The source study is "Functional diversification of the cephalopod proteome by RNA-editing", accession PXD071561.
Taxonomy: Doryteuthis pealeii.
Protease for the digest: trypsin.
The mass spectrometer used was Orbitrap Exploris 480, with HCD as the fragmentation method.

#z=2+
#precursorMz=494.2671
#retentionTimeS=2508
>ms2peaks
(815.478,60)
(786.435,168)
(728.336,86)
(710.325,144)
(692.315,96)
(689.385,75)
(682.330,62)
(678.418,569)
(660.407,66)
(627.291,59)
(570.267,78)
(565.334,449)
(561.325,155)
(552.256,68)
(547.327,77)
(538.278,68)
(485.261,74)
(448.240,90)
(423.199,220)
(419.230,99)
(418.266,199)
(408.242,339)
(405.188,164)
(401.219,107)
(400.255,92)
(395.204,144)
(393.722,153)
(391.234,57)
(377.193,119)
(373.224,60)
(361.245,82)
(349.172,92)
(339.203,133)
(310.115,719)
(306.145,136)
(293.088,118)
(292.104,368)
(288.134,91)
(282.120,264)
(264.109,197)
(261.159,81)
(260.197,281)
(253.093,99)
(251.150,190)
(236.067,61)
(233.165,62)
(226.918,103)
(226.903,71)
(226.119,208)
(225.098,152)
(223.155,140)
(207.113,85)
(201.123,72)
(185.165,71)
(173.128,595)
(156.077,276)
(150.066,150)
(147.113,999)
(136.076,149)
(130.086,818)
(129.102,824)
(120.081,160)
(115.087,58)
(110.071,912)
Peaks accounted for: {"H immonium": 110.071, "F immonium": 120.081, "y1-H2O": 129.102, "y1-NH3": 130.086, "y1": 147.113, "y4-NH3 2+": 201.123, "internal HL-CO": 223.155, "internal N[Deamidated]H-CO": 225.098, "internal LF-CO": 233.165, "internal HL": 251.150, "internal N[Deamidated]H": 253.093, "y2": 260.197, "internal LF": 261.159, "a3": 282.120, "internal FGT-H2O": 288.134, "b3-H2O": 292.104, "b3-NH3": 293.088, "internal FGT": 306.145, "b3": 310.115, "y3": 361.245, "a4": 395.204, "y4-H2O": 400.255, "b4-H2O": 405.188, "y7 2+": 408.242, "y4": 418.266, "internal LFGT": 419.230, "b4": 423.199, "p-H2O 2+": 485.261, "y5-H2O": 547.327, "b5-H2O": 552.256, "y5": 565.334, "b5": 570.267, "b6": 627.291, "y6-H2O": 660.407, "y6": 678.418, "b7-H2O": 710.325, "b7": 728.336, "y7": 815.478}
Match: GN[Deamidated]HLFGTLK [fairly high, 95%]
Mods: deamidation on N2 | Formula: C45H70N12O13 | Calculated mass: 986.5185 Da | Precursor error: +1.1 ppm | Backbone bonds with an ion: 7 of 8 | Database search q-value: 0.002 | Precursor neutral mass: 986.520 Da | Order not shown by the fragments: G1-N2